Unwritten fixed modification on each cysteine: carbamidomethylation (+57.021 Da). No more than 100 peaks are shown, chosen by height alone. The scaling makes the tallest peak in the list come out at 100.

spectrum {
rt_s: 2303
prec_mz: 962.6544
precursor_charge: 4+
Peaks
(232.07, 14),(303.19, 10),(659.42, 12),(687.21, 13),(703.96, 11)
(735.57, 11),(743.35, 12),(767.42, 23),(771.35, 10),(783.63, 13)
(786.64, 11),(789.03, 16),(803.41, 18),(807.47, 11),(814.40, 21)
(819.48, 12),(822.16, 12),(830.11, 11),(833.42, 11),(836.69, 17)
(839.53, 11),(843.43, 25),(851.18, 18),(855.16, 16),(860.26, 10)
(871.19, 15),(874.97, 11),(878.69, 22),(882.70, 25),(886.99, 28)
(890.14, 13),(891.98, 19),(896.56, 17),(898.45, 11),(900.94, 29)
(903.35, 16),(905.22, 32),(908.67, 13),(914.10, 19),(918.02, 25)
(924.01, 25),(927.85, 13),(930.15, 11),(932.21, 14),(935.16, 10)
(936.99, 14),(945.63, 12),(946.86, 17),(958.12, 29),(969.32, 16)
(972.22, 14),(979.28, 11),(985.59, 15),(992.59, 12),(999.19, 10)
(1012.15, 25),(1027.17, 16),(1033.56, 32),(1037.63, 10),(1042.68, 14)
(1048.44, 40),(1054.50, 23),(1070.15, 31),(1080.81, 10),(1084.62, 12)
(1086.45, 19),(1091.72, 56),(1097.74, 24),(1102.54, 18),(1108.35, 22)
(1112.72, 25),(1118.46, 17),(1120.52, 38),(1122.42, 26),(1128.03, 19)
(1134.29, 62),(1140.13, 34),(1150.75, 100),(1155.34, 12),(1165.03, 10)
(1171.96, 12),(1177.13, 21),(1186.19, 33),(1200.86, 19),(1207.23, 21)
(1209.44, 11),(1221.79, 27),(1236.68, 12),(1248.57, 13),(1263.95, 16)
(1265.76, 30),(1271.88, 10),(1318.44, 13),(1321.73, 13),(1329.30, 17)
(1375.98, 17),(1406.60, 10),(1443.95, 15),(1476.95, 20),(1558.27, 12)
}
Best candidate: ACAQQQQM(ox)DLESAAPHQEDTGESAKSTEARPDDDD
Match confidence: 99%
Mods: oxidation on M8; Formula: C150H235N47O68S2; Calculated monoisotopic mass: 3846.5817 Da; Precursor mass error: +1.8 ppm; Cleavages seen: 15 of 34; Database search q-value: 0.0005; Protein: LBH domain-containing protein 2 (LBHD2, A0ABM5FBM6); Taxon: Pogona vitticeps; Order not fixed by the main ion series: A1-C2, Q7-M8, D9-A13, P15-H16, D19-A24, S26-T27, A29-R30, P31-D35
Fragment annotation: 232.07 b2, 303.19 b3, 687.21 b6, 703.96 y13 2+ or b12 2+, 803.41 y7, 891.98 b16 2+, 905.22 y17 2+, 932.21 y8, 969.32 y18 2+, 1033.56 y19 2+ or y9, 1091.72 b30 3+, 1120.52 y10, 1140.13 y31 3+, 1150.75 y21 2+, 1186.19 y22 2+, 1221.79 y23 2+ or b22 2+, 1248.57 y11, 1406.60 y13 or b12, 1443.95 y27 2+

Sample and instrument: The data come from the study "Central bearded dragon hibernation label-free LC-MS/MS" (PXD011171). Derived from Pogona vitticeps. The proteins had been digested by trypsin. Spectra from Orbitrap Fusion Lumos. MS2 resolution: low (0.5 m/z tolerance).